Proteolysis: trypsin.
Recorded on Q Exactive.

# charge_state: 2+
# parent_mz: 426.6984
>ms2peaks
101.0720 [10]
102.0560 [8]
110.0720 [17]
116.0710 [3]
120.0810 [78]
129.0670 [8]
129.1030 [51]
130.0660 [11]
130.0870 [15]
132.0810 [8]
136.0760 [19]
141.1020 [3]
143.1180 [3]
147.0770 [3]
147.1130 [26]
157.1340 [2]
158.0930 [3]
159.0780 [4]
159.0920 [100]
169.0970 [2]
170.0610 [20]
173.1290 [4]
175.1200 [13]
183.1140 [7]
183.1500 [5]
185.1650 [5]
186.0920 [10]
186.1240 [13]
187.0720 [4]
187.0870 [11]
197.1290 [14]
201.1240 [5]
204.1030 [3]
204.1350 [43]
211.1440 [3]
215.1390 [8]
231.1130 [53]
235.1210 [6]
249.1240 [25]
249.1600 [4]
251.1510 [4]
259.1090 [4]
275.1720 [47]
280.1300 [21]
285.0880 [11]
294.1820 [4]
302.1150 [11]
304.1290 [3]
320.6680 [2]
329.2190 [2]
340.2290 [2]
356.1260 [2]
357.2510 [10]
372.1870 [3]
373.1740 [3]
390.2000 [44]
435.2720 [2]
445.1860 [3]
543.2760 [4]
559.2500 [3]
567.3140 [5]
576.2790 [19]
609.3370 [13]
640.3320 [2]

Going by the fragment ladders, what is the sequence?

For the precursor at m/z 426.6984 in charge state 2+, the neutral mass is 851.382 Da.

y series, reading in from the C-terminus, initial value water plus a proton (19.018):
y1 147.1130: +128.0952 = K
y2 204.1350: +57.0220 = G
y3 275.1720: +71.0370 = A
y4 390.2000: +115.0280 = D
y5 576.2790: +186.0790 = W
Taking the last y ion from MH+ leaves 276.11 = tentatively E + F, order unknown

These singly charged ions give only part of the sequence: <276.11>WDAGK.

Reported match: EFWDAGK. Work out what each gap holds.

EF accounts for the 276.11 gap (calc. 276.111).
The whole peptide comes to 851.381 Da, against 851.382 measured.

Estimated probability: 99%
Fragment annotation: 101.0720: AG-CO internal, 102.0560: a1, 120.0810: imm. F, 129.0670: AG internal, 129.1030: y1-H2O, 130.0870: y1-NH3, 147.1130: y1, 159.0780: DA-CO internal, 159.0920: imm. W, 186.1240: y2-H2O, 187.0720: DA internal, 187.0870: y4-NH3++, 204.1350: y2, 249.1240: a2, 259.1090: b2-H2O, 275.1720: y3, 280.1300: y5-NH3++, 302.1150: WD internal, 372.1870: y4-H2O, 373.1740: y4-NH3, 390.2000: y4, 445.1860: b3-H2O, 559.2500: y5-NH3, 576.2790: y5